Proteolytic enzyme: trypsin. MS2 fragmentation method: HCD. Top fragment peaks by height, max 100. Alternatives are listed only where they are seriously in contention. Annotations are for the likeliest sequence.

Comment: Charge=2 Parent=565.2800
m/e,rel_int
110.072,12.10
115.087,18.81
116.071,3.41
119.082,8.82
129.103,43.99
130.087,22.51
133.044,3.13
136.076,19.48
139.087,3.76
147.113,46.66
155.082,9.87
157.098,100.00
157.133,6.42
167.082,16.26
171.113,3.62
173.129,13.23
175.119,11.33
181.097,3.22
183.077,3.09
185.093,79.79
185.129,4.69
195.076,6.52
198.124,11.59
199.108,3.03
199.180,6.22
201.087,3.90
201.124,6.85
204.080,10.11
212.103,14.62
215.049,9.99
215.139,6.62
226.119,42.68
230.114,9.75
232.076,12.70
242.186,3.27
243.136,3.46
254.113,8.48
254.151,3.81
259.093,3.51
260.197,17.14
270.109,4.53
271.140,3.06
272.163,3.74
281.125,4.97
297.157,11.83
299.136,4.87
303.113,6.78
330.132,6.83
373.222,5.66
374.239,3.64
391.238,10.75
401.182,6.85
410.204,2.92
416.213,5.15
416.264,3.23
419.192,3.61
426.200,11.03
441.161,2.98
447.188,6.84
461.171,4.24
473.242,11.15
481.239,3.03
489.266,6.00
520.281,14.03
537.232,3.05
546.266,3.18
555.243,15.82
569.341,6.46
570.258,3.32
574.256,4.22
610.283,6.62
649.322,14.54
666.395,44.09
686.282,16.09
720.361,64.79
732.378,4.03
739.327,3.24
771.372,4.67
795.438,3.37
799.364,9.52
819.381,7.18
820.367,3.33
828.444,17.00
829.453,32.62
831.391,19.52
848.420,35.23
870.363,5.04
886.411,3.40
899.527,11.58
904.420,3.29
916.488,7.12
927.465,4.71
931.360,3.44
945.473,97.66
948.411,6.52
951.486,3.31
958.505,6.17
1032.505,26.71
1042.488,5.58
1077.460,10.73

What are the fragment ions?
147.113 y1 +K | 260.197 y2 +L | 391.238 y3 +M | 520.281 y4 +E | 649.322 y5 +E | 720.361 y6 +A | 848.420 y7 +Q | 945.473 y8 +P | 473.242 y8 2+ | 1032.505 y9 +S | 185.093 b2 +PS | 410.204 b4 +PQ | 481.239 b5 +A | 610.283 b6 +E | 739.327 b7 +E | 870.363 b8 +M | 129.103 y1-H2O | 130.087 y1-NH3 | 242.186 y2-H2O | 831.391 y7-NH3 | 927.465 y8-H2O | 167.082 b2-H2O | 157.098 a2 | 254.151 a3 | 183.077 internal-AE-H2O | 198.124 internal-PQ-CO | 201.087 internal-AE | 226.119 internal-PQ | 259.093 internal-EE | 297.157 internal-PQA | 330.132 internal-AEE | 426.200 internal-PQAE | 461.171 internal-AEEM | 555.243 internal-PQAEE | 686.282 internal-PQAEEM

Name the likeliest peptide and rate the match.
PSPQAEEMLK (probable)
Probable second peptide in the scan: AC(+57.02)ALSIEESC(+57.02)RPGDK [z=3] - 232.076 b2 | 303.113 b3 | 416.213 y4 | 819.381 y7 | 1077.460 y9